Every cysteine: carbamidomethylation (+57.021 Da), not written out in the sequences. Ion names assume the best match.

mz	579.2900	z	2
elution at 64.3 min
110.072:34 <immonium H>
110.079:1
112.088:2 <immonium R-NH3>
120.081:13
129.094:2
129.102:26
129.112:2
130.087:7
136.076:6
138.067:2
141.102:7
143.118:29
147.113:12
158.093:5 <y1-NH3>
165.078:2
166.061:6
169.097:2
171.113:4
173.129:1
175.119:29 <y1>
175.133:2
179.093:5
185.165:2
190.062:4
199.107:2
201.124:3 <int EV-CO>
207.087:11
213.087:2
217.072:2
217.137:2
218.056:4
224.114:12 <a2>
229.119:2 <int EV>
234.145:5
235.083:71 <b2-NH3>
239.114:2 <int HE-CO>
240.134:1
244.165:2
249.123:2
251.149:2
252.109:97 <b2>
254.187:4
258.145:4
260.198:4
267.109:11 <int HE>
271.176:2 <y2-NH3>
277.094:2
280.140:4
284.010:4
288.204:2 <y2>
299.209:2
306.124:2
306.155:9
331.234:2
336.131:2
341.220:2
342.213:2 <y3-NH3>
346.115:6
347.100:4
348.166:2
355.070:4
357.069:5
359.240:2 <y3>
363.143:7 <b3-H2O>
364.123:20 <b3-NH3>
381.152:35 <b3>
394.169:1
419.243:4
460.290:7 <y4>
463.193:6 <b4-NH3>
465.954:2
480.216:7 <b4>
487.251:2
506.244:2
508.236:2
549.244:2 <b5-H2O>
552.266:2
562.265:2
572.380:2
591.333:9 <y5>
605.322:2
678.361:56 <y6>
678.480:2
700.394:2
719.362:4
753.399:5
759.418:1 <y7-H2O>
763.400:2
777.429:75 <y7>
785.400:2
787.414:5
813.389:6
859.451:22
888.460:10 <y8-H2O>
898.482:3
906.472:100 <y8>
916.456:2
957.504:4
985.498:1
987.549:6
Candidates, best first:
- NHEVSMTALR: firm
Modified residues: none | Formula: C47H80N16O16S | Monoisotopic mass: 1156.5659 Da | Matched intensity: 66% | Cleavages seen: 8 of 9 | Organism: Homo sapiens | Order not shown by the fragments: N1-H2

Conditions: The biological source of the sample is Homo sapiens. Recorded for this sample: strain: HEK293T; material: cells; method: Q Exactive, data-dependent MS/MS. Proteins were cut into peptides with trypsin. Fragmentation method: HCD.